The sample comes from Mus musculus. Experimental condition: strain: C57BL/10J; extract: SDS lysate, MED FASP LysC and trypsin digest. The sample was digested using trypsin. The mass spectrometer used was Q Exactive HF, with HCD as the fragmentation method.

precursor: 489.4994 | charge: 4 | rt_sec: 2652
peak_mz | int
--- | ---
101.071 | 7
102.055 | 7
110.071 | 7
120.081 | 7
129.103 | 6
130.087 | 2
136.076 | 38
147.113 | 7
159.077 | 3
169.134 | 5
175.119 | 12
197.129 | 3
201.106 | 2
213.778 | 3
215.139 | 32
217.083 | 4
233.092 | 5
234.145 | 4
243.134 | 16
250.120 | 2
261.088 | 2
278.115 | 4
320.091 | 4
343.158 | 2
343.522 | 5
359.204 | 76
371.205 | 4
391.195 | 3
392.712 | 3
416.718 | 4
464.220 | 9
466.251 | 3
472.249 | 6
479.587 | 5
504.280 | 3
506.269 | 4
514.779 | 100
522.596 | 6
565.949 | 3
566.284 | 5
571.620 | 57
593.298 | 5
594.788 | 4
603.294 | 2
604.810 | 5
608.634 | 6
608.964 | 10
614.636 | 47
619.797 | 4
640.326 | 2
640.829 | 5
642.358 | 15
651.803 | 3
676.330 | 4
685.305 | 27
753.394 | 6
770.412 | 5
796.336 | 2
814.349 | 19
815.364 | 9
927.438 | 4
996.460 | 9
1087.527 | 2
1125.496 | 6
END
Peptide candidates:
1) LEFERHDPVDGRISER (prob. 0.99)
Molecular formula: C83H131N27O28
Theoretical neutral mass: 1953.9657 Da
Error: +1.4 ppm
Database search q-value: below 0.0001
Source protein: Calcium uptake protein 1, mitochondrial (Micu1, Q8VCX5)
Residues: 312-327
Annotated peaks:
- immonium E, 102.055
- immonium H, 110.071
- immonium F, 120.081
- int PV-CO, 169.134
- y1, 175.119
- int PV, 197.129
- a2, 215.139
- int SE, 217.083
- b2, 243.134
- y9+++, 343.522
- y6++, 359.204
- y3, 391.195
- y7++, 416.718
- b7++, 464.220
- y8++, 466.251
- y12+++, 479.587
- y4, 504.280
- y9-NH3++, 506.269
- y9++, 514.779
- y13+++, 522.596
- y14+++, 571.620
- y15+++, 614.636
- b10++, 619.797
- y11++, 640.829
- b7, 927.438
Probable second peptide in the scan: YNTDCVQGLTHSK (3+), giving y1 147.113, y2 234.145, b2 278.115, y3 371.205, y4 472.249, y6 642.358, y7 770.412, y10 1087.527